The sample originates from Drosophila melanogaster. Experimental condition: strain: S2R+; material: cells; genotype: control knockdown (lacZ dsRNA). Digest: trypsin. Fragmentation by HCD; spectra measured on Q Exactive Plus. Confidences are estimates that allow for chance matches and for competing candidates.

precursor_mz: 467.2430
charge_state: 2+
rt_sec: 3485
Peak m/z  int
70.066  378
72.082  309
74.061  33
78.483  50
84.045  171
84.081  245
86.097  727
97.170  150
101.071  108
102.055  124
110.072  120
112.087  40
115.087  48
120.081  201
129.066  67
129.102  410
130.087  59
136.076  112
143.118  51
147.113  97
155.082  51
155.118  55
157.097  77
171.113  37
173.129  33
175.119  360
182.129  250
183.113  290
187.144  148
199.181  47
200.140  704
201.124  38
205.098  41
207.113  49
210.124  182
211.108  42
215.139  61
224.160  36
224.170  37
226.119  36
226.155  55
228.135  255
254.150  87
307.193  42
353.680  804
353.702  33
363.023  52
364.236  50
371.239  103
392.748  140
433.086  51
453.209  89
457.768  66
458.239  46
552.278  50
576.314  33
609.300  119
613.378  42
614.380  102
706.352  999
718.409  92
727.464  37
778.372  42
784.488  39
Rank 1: QVPGVYDR (prob. 99%)
Error: -0.1 ppm | Bonds covered: 5 of 7 | Protein match: Structural maintenance of chromosomes protein (SMC1, Q9VCD8) | Species: Drosophila melanogaster | Measured neutral mass: 932.471 Da | Order not shown by the fragments: Q1-V2, Y6-D7
Fragment ions:
70.07 → immonium P
72.08 → immonium V
84.05 → immonium Q-NH3
101.07 → a1
112.09 → immonium R-NH3
129.10 → internal-GV-CO
136.08 → immonium Y
155.08 → internal-PG
157.10 → internal-GV
175.12 → y1
200.14 → a2
210.12 → b2-H2O
211.11 → b2-NH3
228.14 → b2
254.15 → internal-VPG
353.68 → y6 2+
453.21 → y3
458.24 → precursor-H2O 2+
552.28 → y4
609.30 → y5
706.35 → y6